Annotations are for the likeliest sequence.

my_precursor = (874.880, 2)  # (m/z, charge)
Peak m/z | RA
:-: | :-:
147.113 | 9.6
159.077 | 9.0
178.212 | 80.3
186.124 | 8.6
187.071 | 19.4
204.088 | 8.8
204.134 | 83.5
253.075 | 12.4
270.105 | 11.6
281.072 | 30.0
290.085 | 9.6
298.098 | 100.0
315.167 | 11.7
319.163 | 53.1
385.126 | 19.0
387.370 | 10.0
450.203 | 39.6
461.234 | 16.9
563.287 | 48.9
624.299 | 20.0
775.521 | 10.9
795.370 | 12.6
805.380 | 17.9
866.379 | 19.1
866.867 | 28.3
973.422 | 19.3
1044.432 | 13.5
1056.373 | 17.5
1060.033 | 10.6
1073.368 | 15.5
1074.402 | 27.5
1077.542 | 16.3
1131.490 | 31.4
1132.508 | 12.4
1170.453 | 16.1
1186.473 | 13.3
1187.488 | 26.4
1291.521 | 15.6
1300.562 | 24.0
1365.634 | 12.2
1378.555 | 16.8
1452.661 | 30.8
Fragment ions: 147.11 [y1 +K]; 204.13 [y2 +G]; 319.16 [y3 +D]; 450.20 [y4 +M]; 563.29 [y5 +L]; 298.10 [b2 +C(+57.02)H]; 385.13 [b3 +S]; 1186.47 [b11]; 186.12 [y2-H2O]; 1056.37 [b10-NH3]; 270.11 [a2]; 866.38 [precursor-NH3^2+]; 159.08 [GT internal]
Likeliest peptide: C(+57.02)HSC(+57.02)QNGGTAILMDGK (confidence 0.99)
Modifications: carbamidomethylation on C1 and carbamidomethylation on C4
Molecular formula: C68H113N23O25S3
Calculated monoisotopic mass: 1747.7440 Da
Cleavages seen: 7 of 15
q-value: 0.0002
Species: Macaca mulatta
Neutral mass: 1747.745 Da
Probable second peptide in the scan: ADGESC(+57.02)SASMMYQEGK [z=2] - 187.07 [b2]; 461.23 [y4]; 624.30 [y5]; 1131.49 [y10]; 1291.52 [y11]; 1378.56 [y12]

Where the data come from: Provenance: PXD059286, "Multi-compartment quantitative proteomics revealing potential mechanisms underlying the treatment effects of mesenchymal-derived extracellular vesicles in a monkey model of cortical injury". This sample is of Macaca mulatta origin. Sample details: material: depleted plasma; health: cortical injury of primary motor cortex; time: 14 days after injury (before second infusion). Proteins were digested with trypsin. MS/MS on Orbitrap Fusion Lumos, fragmentation by HCD.